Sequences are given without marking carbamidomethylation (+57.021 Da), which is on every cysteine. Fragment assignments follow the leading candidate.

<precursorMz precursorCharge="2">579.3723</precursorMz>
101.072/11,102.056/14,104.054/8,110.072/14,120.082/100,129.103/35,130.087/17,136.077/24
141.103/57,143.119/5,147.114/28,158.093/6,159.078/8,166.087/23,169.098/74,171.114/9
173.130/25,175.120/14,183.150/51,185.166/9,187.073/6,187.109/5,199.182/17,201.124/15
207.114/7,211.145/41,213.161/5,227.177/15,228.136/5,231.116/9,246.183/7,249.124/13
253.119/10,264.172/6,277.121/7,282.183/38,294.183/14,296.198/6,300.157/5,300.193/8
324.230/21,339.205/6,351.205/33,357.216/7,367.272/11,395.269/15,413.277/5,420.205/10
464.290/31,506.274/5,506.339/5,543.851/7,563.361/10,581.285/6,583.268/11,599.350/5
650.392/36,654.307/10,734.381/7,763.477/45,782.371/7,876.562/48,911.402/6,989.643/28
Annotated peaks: y1 = 147.114 | y2 = 294.183 | y3 = 351.205 | y4 = 464.290 | y5 = 563.361 | y6 = 650.392 | y7 = 763.477 | y8 = 876.562 | y9 = 989.643 | y10²⁺ = 543.851 | b2 = 169.098 | b3 = 282.183 | b4 = 395.269 | y1-H2O = 129.103 | y1-NH3 = 130.087 | b3-H2O = 264.172 | a2 = 141.103 | a4 = 367.272 | internal LG-CO = 143.119 | internal LG = 171.114 | internal LS-CO = 173.130 | internal PL-CO = 183.150 | internal VL-CO = 185.166 | internal SV = 187.109 | internal LL-CO = 199.182 | internal LS = 201.124 | internal PL = 211.145 | internal VL = 213.161 | internal LL = 227.177 | internal LSV = 300.193 | internal PLL = 324.230 | internal SVLG = 357.216 | internal LLSV = 413.277 | F immonium = 120.082
First choice: APLLLSVLGFK 0.99
Mods: none | Formula: C57H96N12O13 | Theoretical neutral mass: 1156.7220 Da | Precursor error: +7.0 ppm | Bonds covered: 10 of 10 | Protein's organism: Candida albicans

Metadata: Biological source: Candida albicans. Experimental condition: material: isolated mitochondria; extract: FASP trypsin digest. Peptides were produced with trypsin as the protease. The peptide ions were fragmented by HCD; the mass spectrometer was LTQ Orbitrap Elite.